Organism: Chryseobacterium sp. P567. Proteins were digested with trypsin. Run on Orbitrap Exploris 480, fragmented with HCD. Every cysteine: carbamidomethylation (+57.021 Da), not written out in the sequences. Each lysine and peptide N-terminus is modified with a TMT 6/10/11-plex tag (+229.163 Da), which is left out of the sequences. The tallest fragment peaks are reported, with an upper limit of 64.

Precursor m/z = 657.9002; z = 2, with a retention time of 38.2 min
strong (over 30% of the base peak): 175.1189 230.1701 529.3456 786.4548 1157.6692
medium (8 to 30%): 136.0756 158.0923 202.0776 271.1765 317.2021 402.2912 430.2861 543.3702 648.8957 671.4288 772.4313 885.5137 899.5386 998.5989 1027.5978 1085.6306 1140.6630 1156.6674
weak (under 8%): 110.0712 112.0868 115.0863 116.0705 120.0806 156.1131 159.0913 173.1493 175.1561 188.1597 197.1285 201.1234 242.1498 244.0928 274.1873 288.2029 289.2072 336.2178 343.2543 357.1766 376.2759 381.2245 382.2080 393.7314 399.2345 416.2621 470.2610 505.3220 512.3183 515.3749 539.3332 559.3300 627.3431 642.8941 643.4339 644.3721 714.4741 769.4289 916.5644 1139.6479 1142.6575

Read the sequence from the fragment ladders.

Precursor record: m/z 657.9002 | charge 2+ | neutral mass 1313.786 Da.

y ions read from the C-terminal end; the starting point is water plus a proton (19.018):
y1 175.1189: +156.1011 = R
y2 288.2029: +113.0840 = L/I
y3 416.2621: +128.0592 = Q
y4 529.3456: +113.0835 = L/I
y5 644.3721: +115.0265 = D
y6 772.4313: +128.0592 = Q
y7 885.5137: +113.0824 = L/I
y8 998.5989: +113.0852 = L/I
Between the last y ion and the whole peptide (MH+): 316.19 = S with the terminal +229.16

b fragments, read from the N-terminus, starting with one proton (1.007):
b1 317.2021: +316.1948 = S with the terminal +229.16
b2 430.2861: +113.0840 = L/I
b3 543.3702: +113.0841 = L/I
b4 671.4288: +128.0586 = Q
b5 786.4548: +115.0260 = D
b6 899.5386: +113.0838 = L/I
b7 1027.5978: +128.0592 = Q
Taking water and the last b ion from MH+ leaves 269.18 = maybe L/I + R; order not shown

Spectrum assigned to SLLQDLQLR (calc. 1313.787 Da). Note that the steps do not separate L from I.

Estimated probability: 0.99
Annotation: y1 = 175.1189; y2 = 288.2029; y3 = 416.2621; y4 = 529.3456; y5 = 644.3721; y6 = 772.4313; y7 = 885.5137; y8 = 998.5989; b1 = 317.2021; b2 = 430.2861; b3 = 543.3702; b4 = 671.4288; b5 = 786.4548; b6 = 899.5386; b7 = 1027.5978; y1-NH3 = 158.0923; y2-NH3 = 271.1765; y3-NH3 = 399.2345; y4-NH3 = 512.3183; y5-NH3 = 627.3431; b5-NH3 = 769.4289; a1 = 289.2072; a2 = 402.2912; a3 = 515.3749; a4 = 643.4339; parent-H2O++ = 648.8957; int. LQ = 242.1498; int. QD = 244.0928; int. LQD = 357.1766; int. LLQD = 470.2610; imm(R-NH3) = 112.0868; intact tag = 230.1701